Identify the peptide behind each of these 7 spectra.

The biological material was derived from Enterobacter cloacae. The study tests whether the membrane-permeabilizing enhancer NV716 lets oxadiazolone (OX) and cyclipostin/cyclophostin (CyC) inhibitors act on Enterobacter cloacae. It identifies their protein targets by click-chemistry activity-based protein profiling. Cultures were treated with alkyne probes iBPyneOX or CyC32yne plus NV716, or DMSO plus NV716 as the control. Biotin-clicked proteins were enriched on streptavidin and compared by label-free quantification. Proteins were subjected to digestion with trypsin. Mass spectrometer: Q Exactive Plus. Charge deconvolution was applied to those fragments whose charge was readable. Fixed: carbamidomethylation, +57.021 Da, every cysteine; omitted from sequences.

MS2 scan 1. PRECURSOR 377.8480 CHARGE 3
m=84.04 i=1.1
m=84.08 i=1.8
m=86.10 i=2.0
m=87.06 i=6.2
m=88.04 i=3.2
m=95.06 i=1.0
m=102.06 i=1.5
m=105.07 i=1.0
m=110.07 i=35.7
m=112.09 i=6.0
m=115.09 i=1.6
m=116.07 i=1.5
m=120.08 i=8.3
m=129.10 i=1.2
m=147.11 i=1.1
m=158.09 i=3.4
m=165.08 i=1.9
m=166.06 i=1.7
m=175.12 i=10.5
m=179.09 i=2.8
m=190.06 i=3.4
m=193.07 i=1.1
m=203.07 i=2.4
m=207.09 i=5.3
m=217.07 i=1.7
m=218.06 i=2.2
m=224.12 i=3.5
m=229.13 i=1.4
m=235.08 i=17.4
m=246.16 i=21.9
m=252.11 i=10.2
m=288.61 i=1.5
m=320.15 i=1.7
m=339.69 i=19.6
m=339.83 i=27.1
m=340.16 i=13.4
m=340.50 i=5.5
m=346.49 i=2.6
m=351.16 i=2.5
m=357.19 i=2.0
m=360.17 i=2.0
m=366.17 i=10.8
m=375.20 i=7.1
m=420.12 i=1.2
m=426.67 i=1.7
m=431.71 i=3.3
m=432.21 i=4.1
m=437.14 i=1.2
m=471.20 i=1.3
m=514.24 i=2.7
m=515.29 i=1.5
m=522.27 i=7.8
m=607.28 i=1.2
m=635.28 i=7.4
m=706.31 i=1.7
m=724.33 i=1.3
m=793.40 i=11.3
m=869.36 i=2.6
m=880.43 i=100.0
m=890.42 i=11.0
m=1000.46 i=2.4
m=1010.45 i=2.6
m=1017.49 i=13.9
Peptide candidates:
- NHSDRFEAR	near certain, 99%
Explained peaks: 84.04 [imm E-H2O]; 87.06 [a(1)+]; 88.04 [imm D]; 102.06 [imm E]; 110.07 [imm H]; 112.09 [imm R-NH3]; 120.08 [imm F]; 158.09 [y(1)-NH3+]; 175.12 [y(1)+]; 203.07 [SD internal]; 224.12 [a(2)+]; 229.13 [y(2)-NH3+]; 235.08 [b(2)-NH3+]; 246.16 [y(2)+]; 252.11 [b(2)+]; 339.69 [y(5)++]; 339.83 [y(8)+++]; 357.19 [y(3)-H2O+]; 375.20 [y(3)+]; 431.71 [y(7)-H2O++]; 437.14 [b(4)-NH3+]; 522.27 [y(4)+]; 793.40 [y(6)+]; 869.36 [b(7)-NH3+]; 880.43 [y(7)+]; 1000.46 [y(8)-NH3+]; 1017.49 [y(8)+]

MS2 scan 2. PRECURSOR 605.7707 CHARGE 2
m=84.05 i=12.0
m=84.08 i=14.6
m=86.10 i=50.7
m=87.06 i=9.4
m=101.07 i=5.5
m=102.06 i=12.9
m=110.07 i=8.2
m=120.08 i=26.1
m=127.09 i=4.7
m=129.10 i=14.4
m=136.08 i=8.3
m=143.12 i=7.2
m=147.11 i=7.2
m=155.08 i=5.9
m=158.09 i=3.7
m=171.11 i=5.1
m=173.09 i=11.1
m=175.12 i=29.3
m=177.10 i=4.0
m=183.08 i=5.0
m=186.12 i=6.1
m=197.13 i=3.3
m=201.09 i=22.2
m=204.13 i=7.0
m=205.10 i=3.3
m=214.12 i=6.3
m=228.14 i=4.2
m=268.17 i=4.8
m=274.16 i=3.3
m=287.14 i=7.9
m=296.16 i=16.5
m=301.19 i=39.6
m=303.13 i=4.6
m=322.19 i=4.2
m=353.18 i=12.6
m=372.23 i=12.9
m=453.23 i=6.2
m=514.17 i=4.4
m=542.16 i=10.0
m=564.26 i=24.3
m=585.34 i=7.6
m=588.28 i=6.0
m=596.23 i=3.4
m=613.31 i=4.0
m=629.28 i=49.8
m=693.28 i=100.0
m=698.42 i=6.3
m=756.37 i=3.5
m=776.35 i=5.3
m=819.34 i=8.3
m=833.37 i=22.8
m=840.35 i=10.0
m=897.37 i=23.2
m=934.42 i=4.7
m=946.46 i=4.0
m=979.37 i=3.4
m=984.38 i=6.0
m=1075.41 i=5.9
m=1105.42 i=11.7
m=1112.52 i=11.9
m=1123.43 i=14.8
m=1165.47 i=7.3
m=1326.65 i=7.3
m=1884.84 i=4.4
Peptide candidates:
- EALGFPM(+15.99)CNR	near certain, 99%
Explained peaks: 84.05 [imm E-H2O]; 86.10 [imm L/I]; 87.06 [imm N]; 102.06 [a(1)+]; 120.08 [imm F]; 143.12 [LG-CO internal]; 158.09 [y(1)-NH3+]; 171.11 [LG internal]; 173.09 [a(2)+]; 175.12 [y(1)+]; 177.10 [GF-CO internal]; 183.08 [b(2)-H2O+]; 201.09 [b(2)+]; 205.10 [GF internal]; 296.16 [b(3)-H2O+]; 353.18 [b(4)-H2O+]; 596.23 [y(4)+]; 629.28 [y(5)-CH4SO+]; 693.28 [y(5)+]; 776.35 [y(6)-CH4SO+]; 833.37 [y(7)-CH4SO+]; 840.35 [y(6)+]; 897.37 [y(7)+]; 946.46 [y(8)-CH4SO+]

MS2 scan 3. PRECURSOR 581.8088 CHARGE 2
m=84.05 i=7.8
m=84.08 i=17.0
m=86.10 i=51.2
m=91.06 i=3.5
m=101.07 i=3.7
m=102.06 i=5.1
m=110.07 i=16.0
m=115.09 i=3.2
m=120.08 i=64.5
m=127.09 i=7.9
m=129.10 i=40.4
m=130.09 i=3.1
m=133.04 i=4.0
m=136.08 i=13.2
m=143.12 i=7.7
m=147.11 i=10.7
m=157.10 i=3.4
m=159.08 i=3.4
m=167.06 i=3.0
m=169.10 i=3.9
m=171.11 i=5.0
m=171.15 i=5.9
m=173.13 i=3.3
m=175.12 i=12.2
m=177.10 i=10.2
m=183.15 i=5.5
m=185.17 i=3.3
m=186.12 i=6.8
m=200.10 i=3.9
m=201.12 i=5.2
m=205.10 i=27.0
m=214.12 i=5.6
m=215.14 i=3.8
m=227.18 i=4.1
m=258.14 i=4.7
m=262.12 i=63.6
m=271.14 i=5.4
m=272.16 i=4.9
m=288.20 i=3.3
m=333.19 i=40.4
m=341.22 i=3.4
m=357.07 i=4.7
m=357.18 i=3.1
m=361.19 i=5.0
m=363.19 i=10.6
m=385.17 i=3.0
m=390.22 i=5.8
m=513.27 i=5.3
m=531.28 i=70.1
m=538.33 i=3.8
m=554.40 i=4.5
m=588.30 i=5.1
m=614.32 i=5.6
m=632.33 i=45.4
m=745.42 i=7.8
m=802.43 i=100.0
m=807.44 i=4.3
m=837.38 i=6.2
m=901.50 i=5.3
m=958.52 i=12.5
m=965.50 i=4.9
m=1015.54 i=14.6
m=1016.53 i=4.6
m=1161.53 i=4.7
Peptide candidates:
- FGGVGITPASEK	near certain, 99%
Explained peaks: 84.05 [imm E-H2O]; 84.08 [imm K-NH3]; 86.10 [imm L/I]; 102.06 [imm E]; 120.08 [imm F]; 129.10 [y(1)-H2O+]; 130.09 [y(1)-NH3+]; 143.12 [GI-CO internal]; 147.11 [y(1)+]; 157.10 [GV internal]; 159.08 [AS internal]; 169.10 [PA internal]; 171.11 [GI internal]; 177.10 [a(2)+]; 205.10 [b(2)+]; 214.12 [GGV internal]; 215.14 [IT internal]; 258.14 [y(2)-H2O+]; 262.12 [b(3)+]; 271.14 [GGVG internal]; 272.16 [GIT internal]; 333.19 [a(4)+]; 357.18 [TPAS internal]; 361.19 [b(4)+]; 363.19 [y(3)+]; 385.17 [PASE internal]; 513.27 [y(5)-H2O+]; 531.28 [y(5)+]; 614.32 [y(6)-H2O+]; 632.33 [y(6)+]; 745.42 [y(7)+]; 802.43 [y(8)+]; 901.50 [y(9)+]; 958.52 [y(10)+]; 1015.54 [y(11)+]

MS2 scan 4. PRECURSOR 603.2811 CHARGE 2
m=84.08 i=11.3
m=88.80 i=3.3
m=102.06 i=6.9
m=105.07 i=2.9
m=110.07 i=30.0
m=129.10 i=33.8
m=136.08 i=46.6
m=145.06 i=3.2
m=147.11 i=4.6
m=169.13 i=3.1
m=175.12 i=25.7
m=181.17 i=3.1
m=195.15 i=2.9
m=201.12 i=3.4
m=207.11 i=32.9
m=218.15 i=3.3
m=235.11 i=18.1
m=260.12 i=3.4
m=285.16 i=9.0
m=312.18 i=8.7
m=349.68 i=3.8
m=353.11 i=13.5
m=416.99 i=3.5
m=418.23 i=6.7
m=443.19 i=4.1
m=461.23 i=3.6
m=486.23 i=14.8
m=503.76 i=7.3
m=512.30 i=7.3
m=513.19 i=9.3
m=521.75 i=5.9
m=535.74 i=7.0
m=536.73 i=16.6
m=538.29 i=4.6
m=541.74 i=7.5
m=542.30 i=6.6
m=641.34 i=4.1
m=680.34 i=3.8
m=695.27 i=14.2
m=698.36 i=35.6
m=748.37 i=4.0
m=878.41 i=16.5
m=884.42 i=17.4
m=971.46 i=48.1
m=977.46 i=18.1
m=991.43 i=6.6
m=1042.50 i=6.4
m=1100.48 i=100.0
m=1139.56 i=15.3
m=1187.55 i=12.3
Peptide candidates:
- YASGEGETVHR	near certain, 99%
Explained peaks: 102.06 [imm E]; 110.07 [imm H]; 136.08 [imm Y]; 145.06 [SG internal]; 175.12 [y(1)+]; 201.12 [TV internal]; 207.11 [a(2)+]; 235.11 [b(2)+]; 312.18 [y(2)+]; 349.68 [y(6)++]; 486.23 [y(9)++]; 512.30 [y(4)+]; 521.75 [y(10)++]; 641.34 [y(5)+]; 680.34 [y(6)-H2O+]; 698.36 [y(6)+]; 884.42 [y(8)+]; 971.46 [y(9)+]; 1042.50 [y(10)+]

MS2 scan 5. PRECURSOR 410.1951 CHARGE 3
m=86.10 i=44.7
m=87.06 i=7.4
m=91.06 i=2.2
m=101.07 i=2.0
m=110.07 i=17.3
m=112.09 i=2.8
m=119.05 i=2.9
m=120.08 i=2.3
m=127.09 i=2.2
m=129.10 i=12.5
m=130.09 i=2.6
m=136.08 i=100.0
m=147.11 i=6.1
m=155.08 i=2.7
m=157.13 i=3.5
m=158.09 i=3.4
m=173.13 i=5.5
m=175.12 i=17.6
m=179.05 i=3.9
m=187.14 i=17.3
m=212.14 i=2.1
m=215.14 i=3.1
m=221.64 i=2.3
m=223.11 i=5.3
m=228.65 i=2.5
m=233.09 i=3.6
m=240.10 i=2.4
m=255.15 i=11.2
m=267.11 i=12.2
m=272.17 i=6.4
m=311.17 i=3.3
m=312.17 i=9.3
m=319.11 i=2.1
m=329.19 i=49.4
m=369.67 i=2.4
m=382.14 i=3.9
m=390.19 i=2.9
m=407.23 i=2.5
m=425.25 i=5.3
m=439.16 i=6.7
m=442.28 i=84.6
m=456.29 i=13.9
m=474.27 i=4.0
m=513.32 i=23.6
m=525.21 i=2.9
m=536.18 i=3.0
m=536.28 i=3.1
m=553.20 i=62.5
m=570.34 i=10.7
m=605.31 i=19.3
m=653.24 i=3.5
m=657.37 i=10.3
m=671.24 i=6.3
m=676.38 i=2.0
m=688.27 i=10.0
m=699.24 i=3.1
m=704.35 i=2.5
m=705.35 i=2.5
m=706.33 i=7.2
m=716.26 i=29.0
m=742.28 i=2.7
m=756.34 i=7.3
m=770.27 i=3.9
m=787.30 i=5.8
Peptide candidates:
- HEDGNYALGPR	near certain, 99%
Explained peaks: 86.10 [imm L/I]; 87.06 [imm N]; 110.07 [imm H]; 112.09 [imm R-NH3]; 127.09 [GP-CO internal]; 136.08 [imm Y]; 155.08 [GP internal]; 158.09 [y(1)-NH3+]; 175.12 [y(1)+]; 221.64 [y(4)++]; 255.15 [y(2)-NH3+]; 267.11 [b(2)+]; 272.17 [y(2)+]; 312.17 [y(3)-NH3+]; 329.19 [y(3)+]; 382.14 [b(3)+]; 425.25 [y(4)-NH3+]; 439.16 [b(4)+]; 442.28 [y(4)+]; 513.32 [y(5)+]; 525.21 [a(5)+]; 536.18 [b(5)-NH3+]; 553.20 [b(5)+]; 676.38 [y(6)+]; 688.27 [a(6)+]; 699.24 [b(6)-NH3+]; 716.26 [b(6)+]; 770.27 [b(7)-NH3+]; 787.30 [b(7)+]

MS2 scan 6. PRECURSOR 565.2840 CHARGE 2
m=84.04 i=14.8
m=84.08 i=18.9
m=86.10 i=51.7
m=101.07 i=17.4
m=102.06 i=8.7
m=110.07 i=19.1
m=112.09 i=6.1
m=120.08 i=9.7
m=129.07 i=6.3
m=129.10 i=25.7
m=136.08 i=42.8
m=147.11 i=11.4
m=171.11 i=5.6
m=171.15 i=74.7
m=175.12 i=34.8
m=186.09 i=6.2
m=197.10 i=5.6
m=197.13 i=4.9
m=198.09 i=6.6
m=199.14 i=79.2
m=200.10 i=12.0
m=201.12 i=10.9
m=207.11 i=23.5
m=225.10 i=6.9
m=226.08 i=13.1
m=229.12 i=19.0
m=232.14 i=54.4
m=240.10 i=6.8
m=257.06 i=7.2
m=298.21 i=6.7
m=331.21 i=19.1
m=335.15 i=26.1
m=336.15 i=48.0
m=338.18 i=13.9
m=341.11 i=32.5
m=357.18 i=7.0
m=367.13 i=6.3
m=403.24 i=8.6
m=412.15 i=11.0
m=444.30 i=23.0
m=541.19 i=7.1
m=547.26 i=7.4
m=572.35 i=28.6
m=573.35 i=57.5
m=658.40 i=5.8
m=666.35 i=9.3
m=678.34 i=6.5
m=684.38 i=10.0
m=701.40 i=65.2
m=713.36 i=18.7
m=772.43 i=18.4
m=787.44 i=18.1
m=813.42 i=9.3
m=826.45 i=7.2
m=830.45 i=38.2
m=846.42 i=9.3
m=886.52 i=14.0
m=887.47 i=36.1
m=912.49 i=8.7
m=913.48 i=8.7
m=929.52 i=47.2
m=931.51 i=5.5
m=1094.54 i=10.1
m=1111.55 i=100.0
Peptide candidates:
- QNDAEQLVGR	near certain, 99%
Explained peaks: 84.04 [imm E-H2O]; 86.10 [imm L/I]; 101.07 [a(1)+]; 102.06 [imm E]; 112.09 [imm R-NH3]; 175.12 [y(1)+]; 225.10 [b(2)-H2O+]; 226.08 [b(2)-NH3+]; 232.14 [y(2)+]; 331.21 [y(3)+]; 341.11 [b(3)-NH3+]; 412.15 [b(4)-NH3+]; 444.30 [y(4)+]; 541.19 [b(5)-NH3+]; 572.35 [y(5)+]; 701.40 [y(6)+]; 772.43 [y(7)+]; 887.47 [y(8)+]

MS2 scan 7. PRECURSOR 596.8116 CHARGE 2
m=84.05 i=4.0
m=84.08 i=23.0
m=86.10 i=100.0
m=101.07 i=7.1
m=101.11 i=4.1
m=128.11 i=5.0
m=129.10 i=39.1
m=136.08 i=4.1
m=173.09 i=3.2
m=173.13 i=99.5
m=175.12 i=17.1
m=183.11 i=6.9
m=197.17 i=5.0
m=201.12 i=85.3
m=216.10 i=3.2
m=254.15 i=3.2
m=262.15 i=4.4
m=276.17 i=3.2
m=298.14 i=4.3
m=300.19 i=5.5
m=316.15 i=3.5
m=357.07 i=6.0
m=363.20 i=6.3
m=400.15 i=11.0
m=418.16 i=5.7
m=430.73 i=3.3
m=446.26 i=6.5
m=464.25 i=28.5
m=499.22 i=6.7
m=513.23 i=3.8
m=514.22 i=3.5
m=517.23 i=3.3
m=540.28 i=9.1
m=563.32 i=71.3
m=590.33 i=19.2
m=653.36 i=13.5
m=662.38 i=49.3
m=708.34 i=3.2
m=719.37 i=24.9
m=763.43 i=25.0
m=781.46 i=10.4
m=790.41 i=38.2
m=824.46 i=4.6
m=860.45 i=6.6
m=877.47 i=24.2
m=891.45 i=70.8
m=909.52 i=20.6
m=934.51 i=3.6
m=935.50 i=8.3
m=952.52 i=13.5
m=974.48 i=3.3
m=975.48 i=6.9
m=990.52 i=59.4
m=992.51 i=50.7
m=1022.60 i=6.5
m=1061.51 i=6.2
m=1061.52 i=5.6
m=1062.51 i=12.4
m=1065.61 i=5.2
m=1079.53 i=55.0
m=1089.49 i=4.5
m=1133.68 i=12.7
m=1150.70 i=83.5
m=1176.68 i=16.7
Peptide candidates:
- ISDNTVVTTSR	near certain, 99%
Explained peaks: 86.10 [imm L/I]; 173.13 [a(2)+]; 175.12 [y(1)+]; 183.11 [b(2)-H2O+]; 201.12 [b(2)+]; 216.10 [NT internal]; 262.15 [y(2)+]; 298.14 [b(3)-H2O+]; 300.19 [TVV internal]; 316.15 [b(3)+]; 363.20 [y(3)+]; 418.16 [SDNT internal]; 430.73 [y(8)-NH3++]; 464.25 [y(4)+]; 513.23 [b(5)-H2O+]; 514.22 [b(5)-NH3+]; 563.32 [y(5)+]; 662.38 [y(6)+]; 763.43 [y(7)+]; 860.45 [y(8)-NH3+]; 877.47 [y(8)+]; 974.48 [y(9)-H2O+]; 975.48 [y(9)-NH3+]; 992.51 [y(9)+]; 1061.52 [y(10)-H2O+]; 1062.51 [y(10)-NH3+]; 1079.53 [y(10)+]